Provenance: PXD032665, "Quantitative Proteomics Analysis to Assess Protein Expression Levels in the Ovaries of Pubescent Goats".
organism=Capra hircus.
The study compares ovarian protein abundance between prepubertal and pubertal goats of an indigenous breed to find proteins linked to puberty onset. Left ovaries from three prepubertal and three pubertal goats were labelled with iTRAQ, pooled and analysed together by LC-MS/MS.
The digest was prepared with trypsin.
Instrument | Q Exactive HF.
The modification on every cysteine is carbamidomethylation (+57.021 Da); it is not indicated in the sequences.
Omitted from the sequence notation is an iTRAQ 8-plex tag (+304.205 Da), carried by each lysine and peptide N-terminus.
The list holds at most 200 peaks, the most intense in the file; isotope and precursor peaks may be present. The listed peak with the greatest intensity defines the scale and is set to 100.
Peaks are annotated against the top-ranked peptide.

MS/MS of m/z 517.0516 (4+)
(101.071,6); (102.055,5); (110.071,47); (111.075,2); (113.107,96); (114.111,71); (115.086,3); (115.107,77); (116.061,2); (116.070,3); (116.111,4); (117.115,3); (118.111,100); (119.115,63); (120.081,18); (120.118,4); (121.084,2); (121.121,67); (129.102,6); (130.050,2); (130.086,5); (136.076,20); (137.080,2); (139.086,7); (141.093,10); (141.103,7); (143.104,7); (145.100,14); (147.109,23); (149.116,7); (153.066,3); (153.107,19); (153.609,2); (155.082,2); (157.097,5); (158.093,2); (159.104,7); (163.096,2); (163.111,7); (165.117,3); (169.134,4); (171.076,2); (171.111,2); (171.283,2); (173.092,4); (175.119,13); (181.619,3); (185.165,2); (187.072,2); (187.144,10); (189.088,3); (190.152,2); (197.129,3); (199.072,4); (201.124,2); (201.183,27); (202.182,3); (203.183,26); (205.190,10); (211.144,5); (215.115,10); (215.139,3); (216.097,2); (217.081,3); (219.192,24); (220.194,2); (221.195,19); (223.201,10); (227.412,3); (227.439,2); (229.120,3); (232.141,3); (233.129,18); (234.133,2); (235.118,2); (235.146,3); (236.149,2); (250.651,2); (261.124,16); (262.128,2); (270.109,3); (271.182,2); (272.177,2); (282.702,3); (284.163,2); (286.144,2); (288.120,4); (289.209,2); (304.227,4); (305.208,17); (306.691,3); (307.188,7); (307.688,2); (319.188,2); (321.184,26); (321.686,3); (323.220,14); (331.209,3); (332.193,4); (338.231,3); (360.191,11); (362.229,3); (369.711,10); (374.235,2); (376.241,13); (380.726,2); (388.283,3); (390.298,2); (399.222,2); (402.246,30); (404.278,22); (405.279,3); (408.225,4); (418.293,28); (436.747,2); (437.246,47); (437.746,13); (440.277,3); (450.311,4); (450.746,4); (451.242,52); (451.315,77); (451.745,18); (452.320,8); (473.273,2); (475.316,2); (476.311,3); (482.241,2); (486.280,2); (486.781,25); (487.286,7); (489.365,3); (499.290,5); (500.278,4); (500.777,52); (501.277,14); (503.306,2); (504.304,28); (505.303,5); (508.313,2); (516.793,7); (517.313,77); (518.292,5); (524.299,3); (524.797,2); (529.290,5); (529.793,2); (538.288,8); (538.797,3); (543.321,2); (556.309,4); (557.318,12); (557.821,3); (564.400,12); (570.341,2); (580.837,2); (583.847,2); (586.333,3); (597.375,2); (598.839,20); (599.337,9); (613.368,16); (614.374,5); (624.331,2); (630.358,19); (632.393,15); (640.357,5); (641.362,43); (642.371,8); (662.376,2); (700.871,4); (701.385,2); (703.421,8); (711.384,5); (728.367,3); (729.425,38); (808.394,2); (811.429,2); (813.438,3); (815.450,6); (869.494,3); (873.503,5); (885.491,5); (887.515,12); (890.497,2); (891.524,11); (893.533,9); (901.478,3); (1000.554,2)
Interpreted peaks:
451.315,y1+
564.400,y2+
282.702,y2++
504.304,b2+
641.362,b3+
321.184,b3++
369.711,b4++
901.478,b5+
451.242,b5++
1000.554,b6+
500.777,b6++
557.318,b7++
700.871,b10++
624.331,b3-NH3+
598.839,b8-H2O++
476.311,a2+
613.368,a3+
360.191,internal PYV
473.273,internal PYVL
101.071,immonium Q
110.071,immonium H
136.076,immonium Y
305.208,intact tag
113.107,reporter
114.111,reporter
115.107,reporter
116.111,reporter
117.115,reporter
118.111,reporter
119.115,reporter
120.118,reporter
121.121,reporter
111.075,immonium H isotope
137.080,immonium Y isotope
321.686,b3++ isotope
451.745,b5++ isotope
452.320,y1+ isotope
501.277,b6++ isotope
505.303,b2+ isotope
557.821,b7++ isotope
599.337,b8-H2O++ isotope
614.374,a3+ isotope
642.371,b3+ isotope
Sequence: AQHPYVLTADTLK [99%]
Modified residues: only the fixed ones; Formula: C80[13C]14H153N23[15N]2O26; Precursor error: -2.7 ppm; Matched intensity: 50%; Precursor neutral mass: 2064.177 Da; Order taken from the database: A1-Q2, T8-D10